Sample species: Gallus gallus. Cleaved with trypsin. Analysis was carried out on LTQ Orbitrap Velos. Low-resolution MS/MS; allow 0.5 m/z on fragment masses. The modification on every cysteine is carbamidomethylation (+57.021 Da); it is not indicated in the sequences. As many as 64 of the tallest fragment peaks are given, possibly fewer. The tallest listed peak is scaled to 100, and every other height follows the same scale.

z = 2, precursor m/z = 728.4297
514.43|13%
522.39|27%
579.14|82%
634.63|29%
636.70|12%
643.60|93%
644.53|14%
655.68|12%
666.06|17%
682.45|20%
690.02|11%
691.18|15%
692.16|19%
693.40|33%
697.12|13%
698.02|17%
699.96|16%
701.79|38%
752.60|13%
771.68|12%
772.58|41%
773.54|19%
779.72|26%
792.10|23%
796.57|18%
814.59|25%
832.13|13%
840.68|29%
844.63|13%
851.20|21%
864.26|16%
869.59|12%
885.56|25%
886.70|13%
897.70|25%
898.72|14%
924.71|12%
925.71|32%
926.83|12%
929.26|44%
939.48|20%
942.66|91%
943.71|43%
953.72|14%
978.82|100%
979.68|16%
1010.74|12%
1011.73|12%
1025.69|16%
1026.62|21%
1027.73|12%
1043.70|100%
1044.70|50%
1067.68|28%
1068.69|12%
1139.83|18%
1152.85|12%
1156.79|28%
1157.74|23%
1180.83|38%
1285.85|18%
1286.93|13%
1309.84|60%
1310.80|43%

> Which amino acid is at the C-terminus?
Lysine, i.e. K.

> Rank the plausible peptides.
{"GIEITGIRLNLEK": "99%"}

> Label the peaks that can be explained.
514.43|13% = b_5
522.39|27% = y_9^2
579.14|82% = y_10^2
634.63|29% = ?
636.70|12% = ?
643.60|93% = y_11^2
644.53|14% = ?
655.68|12% = ?
666.06|17% = ?
682.45|20% = ?
690.02|11% = ?
691.18|15% = ?
692.16|19% = ?
693.40|33% = ?
697.12|13% = ?
698.02|17% = ?
699.96|16% = y_12^2
701.79|38% = ?
752.60|13% = ?
771.68|12% = ?
772.58|41% = y_6
773.54|19% = y_6 M+1
779.72|26% = ?
792.10|23% = ?
796.57|18% = ?
814.59|25% = ?
832.13|13% = ?
840.68|29% = b_8
844.63|13% = ?
851.20|21% = ?
864.26|16% = ?
869.59|12% = ?
885.56|25% = y_7
886.70|13% = y_7 M+1
897.70|25% = ?
898.72|14% = ?
924.71|12% = ?
925.71|32% = ?
926.83|12% = ?
929.26|44% = ?
939.48|20% = ?
942.66|91% = y_8
943.71|43% = y_8 M+1
953.72|14% = b_9
978.82|100% = ?
979.68|16% = ?
1010.74|12% = ?
1011.73|12% = ?
1025.69|16% = y_9-18
1026.62|21% = ?
1027.73|12% = ?
1043.70|100% = y_9
1044.70|50% = y_9 M+1
1067.68|28% = b_10
1068.69|12% = b_10 M+1
1139.83|18% = ?
1152.85|12% = ?
1156.79|28% = y_10
1157.74|23% = y_10 M+1
1180.83|38% = b_11
1285.85|18% = y_11
1286.93|13% = y_11 M+1
1309.84|60% = b_12
1310.80|43% = b_12 M+1

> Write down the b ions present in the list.
b5, b8, b9, b10, b11 and b12.

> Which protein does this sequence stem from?
Dihydrolipoyl dehydrogenase (RCJMB04_3f8, Q5ZM32), residues 109 to 121 (other genes whose proteins hold it: 1).